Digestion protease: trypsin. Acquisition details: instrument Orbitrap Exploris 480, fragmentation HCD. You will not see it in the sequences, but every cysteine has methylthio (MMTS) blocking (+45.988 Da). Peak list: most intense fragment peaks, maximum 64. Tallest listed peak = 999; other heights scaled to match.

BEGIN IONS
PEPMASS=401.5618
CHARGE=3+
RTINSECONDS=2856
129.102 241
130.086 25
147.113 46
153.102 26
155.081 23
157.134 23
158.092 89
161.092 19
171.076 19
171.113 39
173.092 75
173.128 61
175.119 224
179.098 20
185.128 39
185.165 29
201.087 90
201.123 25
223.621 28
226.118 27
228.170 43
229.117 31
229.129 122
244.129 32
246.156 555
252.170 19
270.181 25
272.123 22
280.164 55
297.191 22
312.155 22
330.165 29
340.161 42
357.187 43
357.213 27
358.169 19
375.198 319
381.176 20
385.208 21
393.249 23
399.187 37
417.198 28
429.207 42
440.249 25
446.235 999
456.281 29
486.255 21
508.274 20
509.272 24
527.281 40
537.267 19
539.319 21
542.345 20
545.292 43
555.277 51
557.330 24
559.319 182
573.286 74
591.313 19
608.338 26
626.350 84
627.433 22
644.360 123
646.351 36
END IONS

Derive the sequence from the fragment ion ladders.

Charge 3+ and m/z 401.5618 put the neutral mass of the precursor at 1201.664 Da.

y ions, from the C-terminus, starting at water plus a proton (19.018):
y1 175.119: +156.101 = R
y2 246.156: +71.037 = A
y3 375.198: +129.042 = E
y4 446.235: +71.037 = A
y5 559.319: +113.084 = L/I
y6 646.351: +87.032 = S
What remains between the final y ion and the whole peptide (MH+)? 556.32 = a stretch of undetermined residues

Series: b; read from: N-terminus; start: a proton (1.007):
b2 228.170: +227.163 = maybe K + V; order not shown
b4 456.281: +228.111 = maybe D + L/I, or E + V, or M + P; order not shown
b5 557.330: +101.049 = T
b6 644.360: +87.030 = S

That gives {227.163}{228.111}TSLAEAR; these steps do not settle the rest. Mass does not tell L from I, so L stands for either.

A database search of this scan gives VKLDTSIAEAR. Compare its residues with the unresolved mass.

- VK: calculated 227.163, observed 227.163
- LD: calculated 228.111, observed 228.111
Peptide mass: 1201.667 Da (calculated).

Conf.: confident, 98%
Fragment assignments: 157.13 is internal IA-CO, 158.09 is y_1-NH3+, 173.09 is internal AE-CO, 173.13 is internal SI-CO, 175.12 is y_1+, 179.10 is y_3-H2O++, 185.13 is internal IA, 201.09 is internal AE, 201.12 is internal SI, 223.62 is y_4++, 228.17 is b_2+, 229.12 is internal LD, 229.13 is y_2-NH3+, 246.16 is y_2+, 272.12 is internal AEA, 280.16 is y_5++, 312.16 is internal LDT-H2O, 330.17 is internal LDT, 357.19 is y_3-H2O+, 357.21 is internal KLD, 358.17 is y_3-NH3+, 375.20 is y_3+, 385.21 is internal IAEA, 417.20 is internal LDTS, 429.21 is y_4-NH3+, 446.24 is y_4+, 456.28 is b_4+, 539.32 is b_5-H2O+, 557.33 is b_5+, 559.32 is y_5+, 626.35 is b_6-H2O+, 644.36 is b_6+, 646.35 is y_6+